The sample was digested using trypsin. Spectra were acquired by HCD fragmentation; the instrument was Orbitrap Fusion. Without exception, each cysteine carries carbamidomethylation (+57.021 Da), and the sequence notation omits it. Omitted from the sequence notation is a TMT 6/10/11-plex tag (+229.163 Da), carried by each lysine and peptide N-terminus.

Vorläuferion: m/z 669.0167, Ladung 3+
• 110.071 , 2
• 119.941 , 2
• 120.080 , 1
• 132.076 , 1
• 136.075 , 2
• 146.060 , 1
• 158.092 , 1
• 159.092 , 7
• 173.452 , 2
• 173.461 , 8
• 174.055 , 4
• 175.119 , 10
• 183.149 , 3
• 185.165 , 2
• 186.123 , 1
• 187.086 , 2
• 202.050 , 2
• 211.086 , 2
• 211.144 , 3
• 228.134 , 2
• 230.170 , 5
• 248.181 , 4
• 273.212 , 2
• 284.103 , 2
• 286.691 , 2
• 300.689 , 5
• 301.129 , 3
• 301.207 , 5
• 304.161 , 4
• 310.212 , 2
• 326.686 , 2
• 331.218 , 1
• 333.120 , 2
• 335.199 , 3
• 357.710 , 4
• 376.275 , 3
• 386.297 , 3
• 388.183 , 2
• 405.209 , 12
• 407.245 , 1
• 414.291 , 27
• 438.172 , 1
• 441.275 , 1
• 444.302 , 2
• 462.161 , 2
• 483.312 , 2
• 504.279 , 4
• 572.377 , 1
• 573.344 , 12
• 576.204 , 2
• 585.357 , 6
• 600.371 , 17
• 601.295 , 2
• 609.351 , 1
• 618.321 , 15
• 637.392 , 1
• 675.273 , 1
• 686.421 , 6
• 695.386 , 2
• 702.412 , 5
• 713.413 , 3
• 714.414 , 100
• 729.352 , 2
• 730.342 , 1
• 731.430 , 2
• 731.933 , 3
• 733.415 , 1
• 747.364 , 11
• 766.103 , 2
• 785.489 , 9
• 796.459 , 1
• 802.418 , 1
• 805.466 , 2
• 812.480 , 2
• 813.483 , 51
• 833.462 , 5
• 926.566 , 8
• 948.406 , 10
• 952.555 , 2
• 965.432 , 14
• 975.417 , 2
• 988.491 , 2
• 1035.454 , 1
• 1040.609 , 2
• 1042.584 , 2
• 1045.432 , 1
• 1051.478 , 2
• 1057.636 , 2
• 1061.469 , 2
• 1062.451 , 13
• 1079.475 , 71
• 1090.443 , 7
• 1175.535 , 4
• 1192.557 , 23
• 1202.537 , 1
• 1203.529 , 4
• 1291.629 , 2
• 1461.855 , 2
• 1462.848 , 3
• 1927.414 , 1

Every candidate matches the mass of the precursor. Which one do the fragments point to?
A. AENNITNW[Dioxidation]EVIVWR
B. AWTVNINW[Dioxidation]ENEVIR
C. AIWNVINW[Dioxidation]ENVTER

C = AIWNVINW[Dioxidation]ENVTER. The number of matched b and y ions is 3 for A, 2 for B and 17 for C.

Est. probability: 90%
Peaks accounted for: 175.119 [y1] | 304.161 [y2] | 405.209 [y3] | 504.279 [y4] | 618.321 [y5] | 747.364 [y6] | 965.432 [y7] | 1079.475 [y8] | 1192.557 [y9] | 1291.629 [y10] | 301.207 [b1] | 414.291 [b2] | 600.371 [b3] | 714.414 [b4] | 813.483 [b5] | 926.566 [b6] | 1040.609 [b7] | 158.092 [y1-NH3] | 388.183 [y3-NH3] | 601.295 [y5-NH3] | 729.352 [y6-H2O] | 730.342 [y6-NH3] | 948.406 [y7-NH3] | 1061.469 [y8-H2O] | 1062.451 [y8-NH3] | 1175.535 [y9-NH3] | 796.459 [b5-NH3] | 273.212 [a1] | 386.297 [a2] | 572.377 [a3] | 686.421 [a4] | 785.489 [a5] | 228.134 [int IN] | 301.129 [int WN] | 333.120 [int NW[Dioxidation]] | 462.161 [int NW[Dioxidation]E] | 576.204 [int NW[Dioxidation]EN] | 159.092 [immonium W] | 230.170 [intact tag]